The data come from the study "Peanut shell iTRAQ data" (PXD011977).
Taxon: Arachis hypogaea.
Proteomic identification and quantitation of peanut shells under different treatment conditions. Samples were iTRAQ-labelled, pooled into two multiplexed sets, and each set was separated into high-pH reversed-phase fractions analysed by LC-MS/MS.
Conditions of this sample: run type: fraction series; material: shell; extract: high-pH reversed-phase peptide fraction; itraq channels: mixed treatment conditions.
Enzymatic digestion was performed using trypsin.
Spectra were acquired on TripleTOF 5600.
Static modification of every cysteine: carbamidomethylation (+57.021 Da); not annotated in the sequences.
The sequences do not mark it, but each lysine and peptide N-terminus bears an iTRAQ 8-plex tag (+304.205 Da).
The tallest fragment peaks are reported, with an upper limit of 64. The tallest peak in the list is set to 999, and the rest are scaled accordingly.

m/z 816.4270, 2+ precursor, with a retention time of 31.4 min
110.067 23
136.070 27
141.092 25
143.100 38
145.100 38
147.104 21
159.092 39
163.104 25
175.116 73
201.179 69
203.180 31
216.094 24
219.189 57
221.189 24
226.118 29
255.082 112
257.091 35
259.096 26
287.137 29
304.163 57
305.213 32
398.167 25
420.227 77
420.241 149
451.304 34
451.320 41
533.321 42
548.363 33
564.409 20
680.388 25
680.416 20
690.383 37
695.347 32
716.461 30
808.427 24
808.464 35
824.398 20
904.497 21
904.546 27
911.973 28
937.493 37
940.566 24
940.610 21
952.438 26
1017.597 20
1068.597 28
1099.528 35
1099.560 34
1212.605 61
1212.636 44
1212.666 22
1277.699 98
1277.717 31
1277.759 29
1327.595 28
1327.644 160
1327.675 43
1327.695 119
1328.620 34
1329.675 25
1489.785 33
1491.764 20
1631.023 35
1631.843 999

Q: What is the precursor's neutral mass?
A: Evaluating 2 × (m/z − 1.00728) gives 1630.839 Da.

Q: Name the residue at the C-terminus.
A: R (arginine).

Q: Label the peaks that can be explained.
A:
b1 420.241
y1 175.116
y9 1212.605
y2 304.163
b2 533.321
b5 937.493
b4 808.464
y5 695.347
intact tag 305.213
y2-NH3 287.137
y7 952.438
b3 680.388

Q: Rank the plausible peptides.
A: DIFQEVYEER
Posterior probability: 0.99

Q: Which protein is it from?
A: Isocitrate dehydrogenase [NADP] (Ahy_B05g074517, A0A444YZ62), residues 297 to 306; it is shared, with other genes numbering 1.